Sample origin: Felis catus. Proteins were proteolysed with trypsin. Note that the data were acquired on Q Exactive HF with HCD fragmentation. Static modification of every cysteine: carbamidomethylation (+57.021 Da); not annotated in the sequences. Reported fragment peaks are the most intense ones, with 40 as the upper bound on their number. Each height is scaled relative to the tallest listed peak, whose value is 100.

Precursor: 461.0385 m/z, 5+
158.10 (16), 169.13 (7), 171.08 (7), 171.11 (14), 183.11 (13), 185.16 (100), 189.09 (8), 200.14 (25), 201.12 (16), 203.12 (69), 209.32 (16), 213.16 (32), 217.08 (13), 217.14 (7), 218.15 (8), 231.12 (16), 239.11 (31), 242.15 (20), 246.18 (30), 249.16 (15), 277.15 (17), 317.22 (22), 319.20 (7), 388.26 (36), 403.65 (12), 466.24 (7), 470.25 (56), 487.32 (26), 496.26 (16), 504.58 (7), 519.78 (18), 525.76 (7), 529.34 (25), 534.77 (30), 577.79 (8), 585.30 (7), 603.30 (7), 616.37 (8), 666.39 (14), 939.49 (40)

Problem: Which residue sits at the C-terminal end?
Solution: Lysine, i.e. K.

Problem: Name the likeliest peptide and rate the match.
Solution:
1) THNLHIQSHISENSSEVAAVK (99%)

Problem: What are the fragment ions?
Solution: y2 at 246.18 | y3 at 317.22 | y4 at 388.26 | y5 at 487.32 | y6 at 616.37 | b2 at 239.11 | b4 at 466.24 | b5 at 603.30 | b9^2 at 534.77 | b13^3 at 504.58 | b9-H2O^2 at 525.76 | int VAA at 242.15
Probable co-eluting peptide: VIMVTGDHPITAK (3+), giving b2 at 213.16 | y2 at 218.15 | y3 at 319.20 | y5 at 529.34 | y6 at 666.39 | y9 at 939.49